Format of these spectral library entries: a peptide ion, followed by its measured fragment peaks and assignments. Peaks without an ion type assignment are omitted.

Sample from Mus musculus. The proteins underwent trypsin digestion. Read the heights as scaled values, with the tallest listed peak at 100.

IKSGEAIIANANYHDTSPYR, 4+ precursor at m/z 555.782
* [102.055,12] [Imm-E]
* [110.072,62] [Imm-H]
* [136.076,100] [Imm-Y]
* [175.119,54] [y_1]
* [345.141,26] [internal SGEA]
* [435.234,18] [y_3]
* [438.207,16] [y_7++]
* [522.264,12] [y_4]
* [586.321,60] [b_6]
* [612.276,33] [y_10++]
* [623.315,43] [y_5]
* [660.781,20] [y_11-NH3++]
* [661.287,21] [y_11-NH3++ iso1]
* [669.297,33] [y_11++]
* [669.799,34] [y_11++ iso1]
* [696.298,32] [y_12-NH3++]
* [699.405,65] [b_7]
* [704.811,61] [y_12++]
* [738.343,50] [y_6]
* [752.842,13] [y_13-NH3++]
* [761.360,19] [y_13++]
* [875.396,62] [y_7]
* [1038.457,20] [y_8]
* [1152.506,14] [y_9]
Confidence: 99%

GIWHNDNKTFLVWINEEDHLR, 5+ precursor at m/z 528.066
* [102.055,4] [Imm-E]
* [110.072,13] [Imm-H]
* [120.081,20] [Imm-F]
* [143.118,37] [a_2]
* [159.092,100] [Imm-W]
* [171.112,6] [b_2]
* [175.119,19] [y_1]
* [216.098,6] [internal NE-CO]
* [221.128,12] [internal TF-CO]
* [228.133,5] [internal IN]
* [233.164,6] [internal FL-CO]
* [244.091,5] [internal NE]
* [249.122,7] [internal TF]
* [261.159,4] [internal FL]
* [270.647,3] [y_4++]
* [272.176,29] [internal IW-CO]
* [286.154,4] [internal VW]
* [288.203,13] [y_2]
* [300.169,6] [internal IW]
* [324.144,8] [internal WH]
* [362.208,4] [internal TFL]
* [390.685,9] [y_6-H2O++]
* [425.262,25] [y_3]
* [448.197,7] [y_7-NH3++]
* [456.712,26] [y_7++]
* [466.253,6] [a_4]
* [490.298,25] [internal KTFL]
* [494.246,6] [b_4]
* [513.255,20] [y_8++]
* [524.750,7] [b_9-H2O++]
* [533.758,7] [b_9++]
* [540.287,16] [y_4]
* [597.782,14] [y_9-NH3++]
* [598.281,15] [b_10-H2O++]
* [606.295,13] [y_9++]
* [654.826,6] [b_11-H2O++]
* [655.325,8] [b_11-NH3++]
* [663.828,9] [b_11++]
* [669.332,21] [y_5]
* [713.365,6] [b_12++]
* [723.319,6] [b_6]
* [780.365,4] [y_6-H2O]
* [798.374,20] [y_6]
* [837.359,9] [b_7]
* [894.398,3] [y_7-H2O]
* [895.397,9] [y_7-NH3]
* [912.418,51] [y_7]
* [965.447,5] [b_8]
* [1025.497,12] [y_8]
* [1213.565,3] [b_10]
Confidence: 99%